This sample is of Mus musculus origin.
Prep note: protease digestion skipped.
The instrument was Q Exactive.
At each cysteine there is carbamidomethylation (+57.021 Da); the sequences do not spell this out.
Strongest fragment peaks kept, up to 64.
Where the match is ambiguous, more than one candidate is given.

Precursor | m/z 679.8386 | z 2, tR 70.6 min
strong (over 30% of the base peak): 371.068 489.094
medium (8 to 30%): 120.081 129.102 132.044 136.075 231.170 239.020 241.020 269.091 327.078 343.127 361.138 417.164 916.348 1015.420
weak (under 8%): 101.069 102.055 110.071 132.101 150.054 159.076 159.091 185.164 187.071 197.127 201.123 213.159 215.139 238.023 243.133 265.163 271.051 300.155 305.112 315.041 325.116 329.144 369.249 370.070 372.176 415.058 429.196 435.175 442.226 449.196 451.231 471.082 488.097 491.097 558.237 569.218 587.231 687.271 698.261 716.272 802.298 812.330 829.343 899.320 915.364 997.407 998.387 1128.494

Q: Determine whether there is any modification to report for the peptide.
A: None.

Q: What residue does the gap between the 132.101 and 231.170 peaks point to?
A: Gap 99.069: valine (V), residue mass 99.068.

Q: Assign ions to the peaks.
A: Imm-E (102.055) | y1 (132.101) | a2 (159.076) | b2 (187.071) | y2-H2O (213.159) | y2 (231.170) | b3 (300.155) | b4 (429.196) | b5 (558.237) | b7 (802.298) | b8-NH3 (899.320) | b8 (916.348) | b9-H2O (997.407) | b9-NH3 (998.387) | b9 (1015.420) | b10 (1128.494)

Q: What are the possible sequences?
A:
  DALEEEDNVLVL | confident, 99%

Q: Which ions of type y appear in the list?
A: y1 and y2.